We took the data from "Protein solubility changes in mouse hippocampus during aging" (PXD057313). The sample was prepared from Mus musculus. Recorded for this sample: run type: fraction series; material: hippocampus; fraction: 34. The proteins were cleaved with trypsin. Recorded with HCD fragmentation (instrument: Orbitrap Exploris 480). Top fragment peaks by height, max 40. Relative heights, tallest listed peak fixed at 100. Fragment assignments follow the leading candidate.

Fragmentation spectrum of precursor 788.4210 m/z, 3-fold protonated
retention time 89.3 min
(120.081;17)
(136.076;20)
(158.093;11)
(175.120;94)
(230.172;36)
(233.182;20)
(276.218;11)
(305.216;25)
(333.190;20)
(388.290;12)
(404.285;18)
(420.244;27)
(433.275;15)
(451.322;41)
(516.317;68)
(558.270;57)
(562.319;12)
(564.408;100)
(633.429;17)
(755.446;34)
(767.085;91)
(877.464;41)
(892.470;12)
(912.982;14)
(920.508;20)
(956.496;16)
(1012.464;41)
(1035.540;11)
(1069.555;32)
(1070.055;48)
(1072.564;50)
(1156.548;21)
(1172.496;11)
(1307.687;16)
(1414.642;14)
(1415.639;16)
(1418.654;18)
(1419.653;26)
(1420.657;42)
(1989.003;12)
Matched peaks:
ion	m/z
y1	175.120
p-CH4SO+++	767.085
y4	516.317
whole tag	305.216
y14++	956.496
y13++	912.982
b3-CH4SO	562.319
y1-NH3	158.093
Top candidate: [TMTpro]-M[Oxidation]SSSEEESK[TMTpro]IDLLDR
Estimated confidence: 90%
Alternatives: none
Molecular formula: C86[13C]14H169N21[15N]4O37S | Calculated mass: 2362.2183 Da | Precursor mass error: +9.7 ppm | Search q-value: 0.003 | Source protein: Tyrosine--tRNA ligase, cytoplasmic (Yars1, Q91WQ3) | Organism: Mus musculus | Observed mass: 2362.241 Da | Order not shown by the fragments: S3-D11, L12-D14